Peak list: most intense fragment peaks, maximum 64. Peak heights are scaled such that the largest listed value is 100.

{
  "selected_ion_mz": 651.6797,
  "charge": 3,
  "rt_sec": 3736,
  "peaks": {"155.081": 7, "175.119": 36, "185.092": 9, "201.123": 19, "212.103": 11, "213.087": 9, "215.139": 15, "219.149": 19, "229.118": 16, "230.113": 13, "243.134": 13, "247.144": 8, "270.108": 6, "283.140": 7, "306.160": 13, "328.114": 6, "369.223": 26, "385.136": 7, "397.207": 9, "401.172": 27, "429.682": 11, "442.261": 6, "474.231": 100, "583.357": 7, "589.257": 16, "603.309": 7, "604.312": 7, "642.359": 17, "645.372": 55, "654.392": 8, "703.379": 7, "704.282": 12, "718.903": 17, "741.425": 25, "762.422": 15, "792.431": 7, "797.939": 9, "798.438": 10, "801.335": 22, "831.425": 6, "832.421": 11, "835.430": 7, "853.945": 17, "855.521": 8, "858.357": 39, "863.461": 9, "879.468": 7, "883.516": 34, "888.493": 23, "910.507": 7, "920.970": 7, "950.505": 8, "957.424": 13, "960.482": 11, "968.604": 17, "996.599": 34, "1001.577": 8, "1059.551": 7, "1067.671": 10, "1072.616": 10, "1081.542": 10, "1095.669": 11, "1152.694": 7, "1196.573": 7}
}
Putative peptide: VFNVRPGLIVGPDDPSDR, almost certain, 99%
PTMs: none
Molecular formula: C86H137N25O27
Theoretical neutral mass: 1952.0116 Da
Matched intensity: 51%
Bonds covered: 9 of 17
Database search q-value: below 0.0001
Explained peaks: y1+ (175.119), y4+ (474.231), y5+ (589.257), y6+ (704.282), y7+ (801.335), y7++ (401.172), y8+ (858.357), y8++ (429.682), y9+ (957.424), y16++ (853.945), b2+ (247.144), b8+ (883.516), b8++ (442.261), b9+ (996.599), b10+ (1095.669), b11+ (1152.694), a2+ (219.149), a8+ (855.521), a9+ (968.604), a10+ (1067.671), internal PG (155.081), internal PS (185.092), internal PD (213.087), internal GPD (270.108), internal PDD (328.114), internal GPDD (385.136)

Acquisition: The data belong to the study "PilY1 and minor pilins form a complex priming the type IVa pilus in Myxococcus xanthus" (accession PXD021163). Organism: Myxococcus xanthus DK 1622. Sample details: strain: DK1622 derivative. Protein cleavage by trypsin. The spectra were recorded on Q Exactive.